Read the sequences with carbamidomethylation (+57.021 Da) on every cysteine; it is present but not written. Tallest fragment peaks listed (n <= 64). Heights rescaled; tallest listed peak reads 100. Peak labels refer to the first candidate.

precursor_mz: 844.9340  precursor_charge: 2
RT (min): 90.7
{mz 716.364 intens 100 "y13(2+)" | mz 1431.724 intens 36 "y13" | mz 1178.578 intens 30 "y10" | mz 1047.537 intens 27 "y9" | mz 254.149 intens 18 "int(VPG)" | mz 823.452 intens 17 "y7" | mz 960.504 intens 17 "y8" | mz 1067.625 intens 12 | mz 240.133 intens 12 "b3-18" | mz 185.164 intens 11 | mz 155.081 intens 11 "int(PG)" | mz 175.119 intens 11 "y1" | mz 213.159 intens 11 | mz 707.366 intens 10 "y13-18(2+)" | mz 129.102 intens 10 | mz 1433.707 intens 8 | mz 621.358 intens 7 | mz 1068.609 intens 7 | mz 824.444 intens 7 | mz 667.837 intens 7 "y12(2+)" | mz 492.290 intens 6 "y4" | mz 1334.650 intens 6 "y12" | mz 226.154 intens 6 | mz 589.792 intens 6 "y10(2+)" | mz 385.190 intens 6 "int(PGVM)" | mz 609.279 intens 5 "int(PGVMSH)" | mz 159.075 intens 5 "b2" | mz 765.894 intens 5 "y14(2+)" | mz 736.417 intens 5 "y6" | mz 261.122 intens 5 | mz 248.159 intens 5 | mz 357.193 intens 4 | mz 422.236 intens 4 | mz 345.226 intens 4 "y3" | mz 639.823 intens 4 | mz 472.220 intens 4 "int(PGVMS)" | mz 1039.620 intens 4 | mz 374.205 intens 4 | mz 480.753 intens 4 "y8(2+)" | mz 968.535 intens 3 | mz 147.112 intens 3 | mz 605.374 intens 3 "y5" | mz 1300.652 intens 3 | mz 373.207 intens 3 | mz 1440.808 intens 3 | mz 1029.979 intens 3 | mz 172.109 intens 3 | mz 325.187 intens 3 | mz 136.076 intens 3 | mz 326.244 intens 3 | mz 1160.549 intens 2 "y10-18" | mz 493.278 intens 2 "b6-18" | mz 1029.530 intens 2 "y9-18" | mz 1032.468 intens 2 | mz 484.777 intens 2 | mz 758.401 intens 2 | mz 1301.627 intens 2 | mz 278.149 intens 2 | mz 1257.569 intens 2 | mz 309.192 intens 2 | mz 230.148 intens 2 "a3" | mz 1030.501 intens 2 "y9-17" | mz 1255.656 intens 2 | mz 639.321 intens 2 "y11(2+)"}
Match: ASVPGVMSHSMIFAVR
Certainty: secure
Modifications: none
Molecular formula: C74H121N21O20S2
Monoisotopic mass: 1687.8538 Da
Share of listed intensity explained: 70%
Organism: Bacillus atrophaeus

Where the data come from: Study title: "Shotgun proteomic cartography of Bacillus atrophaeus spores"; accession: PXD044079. The biological material was derived from Bacillus atrophaeus ATCC 9372. Conditions of this sample: strain: ATCC 9372; material: spores; extract: SDS-PAGE single band, trypsin digest. Enzyme used for proteolysis: trypsin. The instrument in this experiment was Q Exactive HF.